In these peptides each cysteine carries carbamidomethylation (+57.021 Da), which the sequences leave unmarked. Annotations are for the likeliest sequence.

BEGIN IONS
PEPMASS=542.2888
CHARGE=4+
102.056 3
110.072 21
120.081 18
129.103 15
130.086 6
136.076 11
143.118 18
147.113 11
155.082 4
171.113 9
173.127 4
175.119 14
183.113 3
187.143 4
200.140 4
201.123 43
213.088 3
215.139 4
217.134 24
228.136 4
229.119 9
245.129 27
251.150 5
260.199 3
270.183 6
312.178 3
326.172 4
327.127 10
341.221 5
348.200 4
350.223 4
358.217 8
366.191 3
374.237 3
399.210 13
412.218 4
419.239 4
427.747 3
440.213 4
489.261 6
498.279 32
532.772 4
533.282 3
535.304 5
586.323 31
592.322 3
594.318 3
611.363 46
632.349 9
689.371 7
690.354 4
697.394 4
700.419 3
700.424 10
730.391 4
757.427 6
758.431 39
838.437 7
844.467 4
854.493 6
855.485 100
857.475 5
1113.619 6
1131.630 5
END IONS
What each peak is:
147.113: y1+
260.199: y2+
374.237: y3+
489.261: y4+
586.323: y5+
171.113: b2+
270.183: b3+
1131.630: b10+
129.103: y1-H2O+
130.086: y1-NH3+
1113.619: b10-H2O+
143.118: a2+
440.213: internal-PDNI
110.072: imm(H)
120.081: imm(F)
136.076: imm(Y)
Proposed peptides:
  AVVLHPLHYTFASGSPDNIK (prob. 0.90)
Mods: none | Elemental formula: C100H152N26O28 | Mass error: -0.4 ppm | Explained intensity: 25% | Species: Rattus norvegicus | Neutral mass: 2165.126 Da

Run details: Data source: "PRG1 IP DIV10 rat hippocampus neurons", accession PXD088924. This one is from Rattus norvegicus. Neurons lysed in NP-40 buffer; overnight immunoprecipitation with anti-PRG1 or IgG isotype control, protein A/G beads, Laemmli elution, SDS-PAGE; LC-MS/MS on Q Exactive HF-X. Conditions of this sample: material: primary hippocampal neurons, immunoprecipitate; time: 10 days in vitro. The digesting enzyme was trypsin. Instrument: Q Exactive HF-X. Charge deconvolution was applied to those fragments whose charge was readable.